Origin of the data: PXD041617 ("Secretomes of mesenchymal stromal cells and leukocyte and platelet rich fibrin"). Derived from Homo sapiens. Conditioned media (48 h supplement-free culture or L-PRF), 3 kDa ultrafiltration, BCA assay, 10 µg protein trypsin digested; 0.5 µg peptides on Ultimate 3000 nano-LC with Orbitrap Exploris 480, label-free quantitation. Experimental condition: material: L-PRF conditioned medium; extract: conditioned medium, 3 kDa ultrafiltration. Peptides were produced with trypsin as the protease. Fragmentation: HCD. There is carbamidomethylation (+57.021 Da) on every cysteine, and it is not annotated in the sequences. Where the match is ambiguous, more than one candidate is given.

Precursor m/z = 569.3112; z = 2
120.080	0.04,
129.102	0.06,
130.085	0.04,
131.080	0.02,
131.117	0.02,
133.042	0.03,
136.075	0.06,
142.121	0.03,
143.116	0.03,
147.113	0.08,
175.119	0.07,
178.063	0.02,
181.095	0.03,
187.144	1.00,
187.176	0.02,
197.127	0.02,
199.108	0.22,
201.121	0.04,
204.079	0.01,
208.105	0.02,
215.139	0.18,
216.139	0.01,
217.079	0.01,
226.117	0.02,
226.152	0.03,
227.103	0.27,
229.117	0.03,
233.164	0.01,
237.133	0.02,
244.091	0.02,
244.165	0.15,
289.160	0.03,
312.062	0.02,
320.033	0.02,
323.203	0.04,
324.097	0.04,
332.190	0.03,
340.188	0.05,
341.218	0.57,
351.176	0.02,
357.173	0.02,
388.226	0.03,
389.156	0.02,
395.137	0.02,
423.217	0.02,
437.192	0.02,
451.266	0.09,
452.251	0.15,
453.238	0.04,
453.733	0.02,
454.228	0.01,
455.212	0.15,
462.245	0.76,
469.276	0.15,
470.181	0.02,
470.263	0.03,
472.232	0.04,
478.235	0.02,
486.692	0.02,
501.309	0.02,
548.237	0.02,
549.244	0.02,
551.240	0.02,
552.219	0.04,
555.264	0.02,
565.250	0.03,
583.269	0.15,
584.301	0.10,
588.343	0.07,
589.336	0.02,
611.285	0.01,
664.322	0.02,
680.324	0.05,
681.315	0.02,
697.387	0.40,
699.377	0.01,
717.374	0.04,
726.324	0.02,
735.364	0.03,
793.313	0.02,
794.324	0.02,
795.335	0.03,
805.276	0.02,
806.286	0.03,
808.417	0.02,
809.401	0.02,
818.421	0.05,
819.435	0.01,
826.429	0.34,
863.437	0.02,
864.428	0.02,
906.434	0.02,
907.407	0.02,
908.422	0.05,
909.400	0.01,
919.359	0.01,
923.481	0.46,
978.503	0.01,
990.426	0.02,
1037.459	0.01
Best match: TIPELDQPPK, secure, 99%
PTMs: none
Calculated monoisotopic mass: 1136.6077 Da
Share of listed intensity explained: 77%
Backbone bonds with an ion: 8 of 9
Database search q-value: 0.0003
Protein: Platelet glycoprotein Ib alpha chain (GP1BA, P07359)
Residues: 494-503
Species: Homo sapiens
Observed mass: 1136.608 Da
Peak annotations:
* 147.113 = y1
* 244.165 = y2
* 341.218 = y3
* 469.276 = y4
* 584.301 = y5
* 697.387 = y6
* 826.429 = y7
* 923.481 = y8
* 462.245 = y8++
* 215.139 = b2
* 129.102 = y1-H2O
* 130.085 = y1-NH3
* 226.152 = y2-H2O
* 451.266 = y4-H2O
* 452.251 = y4-NH3
* 340.188 = y6-H2O++
* 808.417 = y7-H2O
* 809.401 = y7-NH3
* 453.238 = y8-H2O++
* 453.733 = y8-NH3++
* 197.127 = b2-H2O
* 187.144 = a2
* 199.108 = internal PE-CO
* 201.121 = internal LD-CO
* 226.117 = internal QP
* 227.103 = internal PE
* 229.117 = internal LD
* 244.091 = internal DQ
* 454.228 = internal LDQP
* 455.212 = internal PELD
* 583.269 = internal PELDQ
* 680.324 = internal PELDQP
* 216.139 = b2 isotope